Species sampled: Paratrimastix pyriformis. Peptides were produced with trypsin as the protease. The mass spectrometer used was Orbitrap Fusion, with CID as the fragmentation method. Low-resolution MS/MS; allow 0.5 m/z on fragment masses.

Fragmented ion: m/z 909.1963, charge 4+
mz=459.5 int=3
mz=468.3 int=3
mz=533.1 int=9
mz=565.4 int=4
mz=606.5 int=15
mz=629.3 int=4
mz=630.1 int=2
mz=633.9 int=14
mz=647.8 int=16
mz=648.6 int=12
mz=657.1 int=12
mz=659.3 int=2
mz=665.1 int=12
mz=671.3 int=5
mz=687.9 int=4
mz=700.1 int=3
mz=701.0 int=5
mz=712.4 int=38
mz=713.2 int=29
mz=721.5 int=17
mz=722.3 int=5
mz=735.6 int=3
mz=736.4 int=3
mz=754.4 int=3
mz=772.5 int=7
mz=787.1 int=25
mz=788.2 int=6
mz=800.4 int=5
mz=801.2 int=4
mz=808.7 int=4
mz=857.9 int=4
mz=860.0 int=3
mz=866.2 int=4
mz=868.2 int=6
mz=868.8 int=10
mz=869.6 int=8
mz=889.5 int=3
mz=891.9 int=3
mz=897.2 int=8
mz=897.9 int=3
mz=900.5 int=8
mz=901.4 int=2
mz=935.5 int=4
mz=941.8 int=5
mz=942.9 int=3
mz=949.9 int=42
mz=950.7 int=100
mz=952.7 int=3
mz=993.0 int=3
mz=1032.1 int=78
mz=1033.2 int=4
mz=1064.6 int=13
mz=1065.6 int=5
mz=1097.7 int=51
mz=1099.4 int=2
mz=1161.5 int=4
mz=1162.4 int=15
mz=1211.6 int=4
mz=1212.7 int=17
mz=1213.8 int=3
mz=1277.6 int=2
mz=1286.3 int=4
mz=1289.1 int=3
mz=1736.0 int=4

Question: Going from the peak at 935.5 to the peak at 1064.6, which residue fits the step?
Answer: Subtraction gives 129.1, which matches the residue mass of glutamate (E) (129.0).

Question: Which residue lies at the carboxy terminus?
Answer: Lysine, K.

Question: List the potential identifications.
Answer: (tmt)-ALAGETYEFTEMYPAMEAAAQAENRPDAK(tmt) (prob. 99%)

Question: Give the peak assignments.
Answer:
* 659.3 = y4
* 565.4 = y8++
* 629.3 = y9++
* 665.1 = y10++
* 800.4 = y13++
* 866.2 = y14++
* 949.9 = y16++
* 633.9 = y16+++
* 1161.5 = y19++
* 900.5 = y22+++
* 671.3 = b5
* 772.5 = b6
* 935.5 = b7
* 1064.6 = b8
* 533.1 = b8++
* 1211.6 = b9
* 606.5 = b9++
* 657.1 = b10++
* 721.5 = b11++
* 787.1 = b12++
* 1736.0 = b13
* 868.8 = b13++
* 952.7 = b15++
* 754.4 = b6-H2O
* 1065.6 = b8 M+1

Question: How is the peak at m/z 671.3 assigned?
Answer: The peak at m/z 671.3 belongs to b5, i.e. the first 5 residues (ALAGE), charge 1+.

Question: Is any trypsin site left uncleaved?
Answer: No missed cleavages.

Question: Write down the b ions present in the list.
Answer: b5, b6, b7, b8, b9, b10, b11, b12, b13 and b15.

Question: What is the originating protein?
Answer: Rubrerythrin family protein (PAPYR_10151, A0ABQ8U6J6), residues 73 to 101.